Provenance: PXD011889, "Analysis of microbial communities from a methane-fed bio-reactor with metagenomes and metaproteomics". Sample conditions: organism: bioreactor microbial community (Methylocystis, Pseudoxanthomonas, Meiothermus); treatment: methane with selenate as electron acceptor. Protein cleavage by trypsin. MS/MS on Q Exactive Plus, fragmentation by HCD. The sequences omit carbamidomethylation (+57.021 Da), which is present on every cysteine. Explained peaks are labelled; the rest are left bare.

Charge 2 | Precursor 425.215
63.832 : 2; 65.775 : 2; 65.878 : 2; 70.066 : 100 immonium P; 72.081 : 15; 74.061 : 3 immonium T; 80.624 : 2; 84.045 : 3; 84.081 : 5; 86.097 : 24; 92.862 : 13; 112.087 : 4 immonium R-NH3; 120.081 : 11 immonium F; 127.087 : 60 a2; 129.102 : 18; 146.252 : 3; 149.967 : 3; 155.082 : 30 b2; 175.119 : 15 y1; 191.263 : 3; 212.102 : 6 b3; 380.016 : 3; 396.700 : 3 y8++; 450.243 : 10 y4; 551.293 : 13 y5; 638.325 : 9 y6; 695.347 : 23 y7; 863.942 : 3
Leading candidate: GPGSTFAGR
Conf.: 99%
Mods: none
Molecular formula: C36H56N12O12
Theoretical neutral mass: 848.4141 Da
Intensity explained: 74%
Bond coverage: 6 of 8
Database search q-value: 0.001
Precursor neutral mass: 848.415 Da